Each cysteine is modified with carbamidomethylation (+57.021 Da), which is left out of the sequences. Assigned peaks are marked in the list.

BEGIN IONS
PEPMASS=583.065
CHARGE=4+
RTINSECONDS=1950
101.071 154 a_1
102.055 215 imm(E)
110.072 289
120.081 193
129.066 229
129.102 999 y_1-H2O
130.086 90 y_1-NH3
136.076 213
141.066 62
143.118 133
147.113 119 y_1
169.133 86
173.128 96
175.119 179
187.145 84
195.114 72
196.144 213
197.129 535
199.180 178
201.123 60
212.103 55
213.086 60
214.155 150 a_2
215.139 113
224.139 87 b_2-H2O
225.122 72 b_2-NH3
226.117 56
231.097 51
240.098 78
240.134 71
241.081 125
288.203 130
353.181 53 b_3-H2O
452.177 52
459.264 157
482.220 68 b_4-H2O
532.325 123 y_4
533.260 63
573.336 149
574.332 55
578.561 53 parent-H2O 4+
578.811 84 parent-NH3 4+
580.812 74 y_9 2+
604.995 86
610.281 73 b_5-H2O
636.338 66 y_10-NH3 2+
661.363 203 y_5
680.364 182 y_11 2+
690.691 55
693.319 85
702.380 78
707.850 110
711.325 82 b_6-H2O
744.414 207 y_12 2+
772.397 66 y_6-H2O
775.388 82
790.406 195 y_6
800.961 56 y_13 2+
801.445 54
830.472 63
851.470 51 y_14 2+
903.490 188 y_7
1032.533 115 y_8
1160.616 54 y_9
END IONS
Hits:
* QIEEQTIKAQKELEEQTRK: secure
Modifications: none | Chemical formula: C98H169N29O36 | Intensity explained: 47% | Bonds covered: 11 of 18 | Protein match: Radixin (RDX, P35241) | Protein's organism: Homo sapiens | Precursor neutral mass: 2328.231 Da | Residues whose order the peaks leave open: Q1-Q5, A9-Q10, Q16-R18

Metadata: Sampled organism(s): Homo sapiens. Cells stimulated with interleukin 1-beta, fractionated into cytoplasmic protein fraction, digested for bottom-up proteomics; data-dependent acquisition on a Q Exactive orbitrap, MaxQuant label-free quantification. Sample conditions: material: primary fibroblasts; treatment: interleukin 1-beta; extract: cytoplasmic fraction; method: Q Exactive, data-dependent, label-free. The digesting enzyme was trypsin. Acquired with HCD fragmentation.